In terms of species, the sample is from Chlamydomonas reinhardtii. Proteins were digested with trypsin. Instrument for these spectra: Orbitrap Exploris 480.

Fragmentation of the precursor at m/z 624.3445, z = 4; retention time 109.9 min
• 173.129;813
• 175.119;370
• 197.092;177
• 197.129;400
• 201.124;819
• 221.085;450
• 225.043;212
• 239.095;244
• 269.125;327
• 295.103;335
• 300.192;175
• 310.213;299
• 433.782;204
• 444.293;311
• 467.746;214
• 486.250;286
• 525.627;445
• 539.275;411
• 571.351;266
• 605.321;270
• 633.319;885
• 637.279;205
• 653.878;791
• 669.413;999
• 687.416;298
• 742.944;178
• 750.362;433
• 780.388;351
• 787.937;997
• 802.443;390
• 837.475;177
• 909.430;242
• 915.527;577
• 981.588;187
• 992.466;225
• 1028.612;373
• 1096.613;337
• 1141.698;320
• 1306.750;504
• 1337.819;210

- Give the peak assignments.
  175.12 is y1, 310.21 is int(PVL), 444.29 is y4, 486.25 is b4, 571.35 is y10^2, 605.32 is a5, 633.32 is b5, 669.41 is y12^2, 687.42 is y6, 742.94 is y13^2, 780.39 is b6, 802.44 is y7, 909.43 is b7, 915.53 is y8, 992.47 is b8-18, 1028.61 is y9, 1141.70 is y10, 1337.82 is y12

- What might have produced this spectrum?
  RMPTFFETFPVLLLDKDGIVR
Conf.: confident, 99%
Other possibilities: none

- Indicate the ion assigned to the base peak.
  Ion: y12^2. m/z: 669.413. Corresponds to the last 12 residues (PVLLLDKDGIVR), charge 2+.